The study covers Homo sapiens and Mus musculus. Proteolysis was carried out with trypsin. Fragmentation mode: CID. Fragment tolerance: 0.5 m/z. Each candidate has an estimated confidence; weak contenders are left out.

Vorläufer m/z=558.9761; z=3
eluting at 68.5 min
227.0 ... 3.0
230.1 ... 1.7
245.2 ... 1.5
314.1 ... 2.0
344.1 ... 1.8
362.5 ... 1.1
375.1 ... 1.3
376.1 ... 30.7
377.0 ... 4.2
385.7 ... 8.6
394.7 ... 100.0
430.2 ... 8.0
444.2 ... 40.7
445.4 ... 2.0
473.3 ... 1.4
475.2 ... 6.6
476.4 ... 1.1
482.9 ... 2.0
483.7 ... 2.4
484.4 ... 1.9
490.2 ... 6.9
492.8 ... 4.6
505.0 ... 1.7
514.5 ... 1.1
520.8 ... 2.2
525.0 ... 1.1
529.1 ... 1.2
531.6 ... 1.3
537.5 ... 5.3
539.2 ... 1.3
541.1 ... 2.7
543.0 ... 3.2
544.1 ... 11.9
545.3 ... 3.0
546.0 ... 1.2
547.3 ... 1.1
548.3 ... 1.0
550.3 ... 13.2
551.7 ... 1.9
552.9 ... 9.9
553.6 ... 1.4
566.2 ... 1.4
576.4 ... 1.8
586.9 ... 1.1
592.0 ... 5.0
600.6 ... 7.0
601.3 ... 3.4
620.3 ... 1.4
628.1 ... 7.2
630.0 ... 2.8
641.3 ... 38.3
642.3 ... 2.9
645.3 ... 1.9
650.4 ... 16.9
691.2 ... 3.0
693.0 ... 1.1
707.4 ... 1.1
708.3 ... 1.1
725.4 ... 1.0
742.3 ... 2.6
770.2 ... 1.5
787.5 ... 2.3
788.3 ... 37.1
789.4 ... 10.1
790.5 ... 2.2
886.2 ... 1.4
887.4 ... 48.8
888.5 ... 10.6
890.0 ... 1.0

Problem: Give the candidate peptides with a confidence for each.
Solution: [TMT6plex]-NEAPM[Oxidation]VPESVK[TMT6plex]
Conf.: very high, 99%

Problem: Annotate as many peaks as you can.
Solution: 376.1 y1, 475.2 y2, 691.2 y4, 544.1 b3, 641.3 b4, 492.8 b7++, 650.4 b10++, 483.7 b7-H2O++, 385.7 b5-H2O++ or y5-H2O++, 394.7 y5++ or b5++, 444.2 y6++ or b6++, 788.3 y5 or b5, 887.4 y6 or b6, 552.9 prec-H2O+++, 377.0 y1 iso1, 476.4 y2 iso1, 642.3 b4 iso1

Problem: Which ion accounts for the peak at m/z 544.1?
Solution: The peak at m/z 544.1 belongs to b3, i.e. the first 3 residues (NEA), charge 1+.